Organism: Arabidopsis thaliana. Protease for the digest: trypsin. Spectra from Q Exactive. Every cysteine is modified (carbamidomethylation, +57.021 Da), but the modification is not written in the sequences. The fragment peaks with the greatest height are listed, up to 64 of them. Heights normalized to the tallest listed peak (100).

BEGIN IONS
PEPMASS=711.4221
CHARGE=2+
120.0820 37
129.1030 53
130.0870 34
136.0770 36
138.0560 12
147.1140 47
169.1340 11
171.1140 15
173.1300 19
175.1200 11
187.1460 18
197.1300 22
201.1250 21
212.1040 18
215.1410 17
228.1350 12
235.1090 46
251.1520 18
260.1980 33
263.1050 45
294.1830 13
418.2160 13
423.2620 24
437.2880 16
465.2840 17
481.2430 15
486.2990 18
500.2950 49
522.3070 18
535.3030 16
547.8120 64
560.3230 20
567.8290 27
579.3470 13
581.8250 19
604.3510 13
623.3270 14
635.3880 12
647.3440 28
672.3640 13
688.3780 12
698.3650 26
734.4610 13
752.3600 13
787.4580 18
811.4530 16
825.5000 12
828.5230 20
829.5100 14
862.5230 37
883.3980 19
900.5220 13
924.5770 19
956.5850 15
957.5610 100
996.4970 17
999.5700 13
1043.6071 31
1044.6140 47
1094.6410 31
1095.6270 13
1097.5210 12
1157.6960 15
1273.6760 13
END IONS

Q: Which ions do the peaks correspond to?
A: y1 +K at 147.1140; y2 +I at 260.1980; y3 +Y at 423.2620; y4 +H at 560.3230; y5 +Q at 688.3780; y6 +V at 787.4580; y7 +L at 900.5220; y8 +G at 957.5610; y9^2 +H at 547.8120; y10^2 +L at 604.3510; b2 +LT at 215.1410; b4 +LH at 465.2840; b5 +G at 522.3070; b6 +L at 635.3880; b7 +V at 734.4610; b8 +Q at 862.5230; b9 +H at 999.5700; b9^2 at 500.2950; b10^2 +Y at 581.8250; y1-H2O at 129.1030; y1-NH3 at 130.0870; b2-H2O at 197.1300; a2 at 187.1460; a4 at 437.2880; int. GL at 171.1140; int. VQ at 228.1350; int. LH at 251.1520; imm(Y) at 136.0770

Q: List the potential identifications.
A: LTLHGLVQHYIK
Match probability: 0.99
Other contenders: none

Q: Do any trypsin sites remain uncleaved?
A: None present.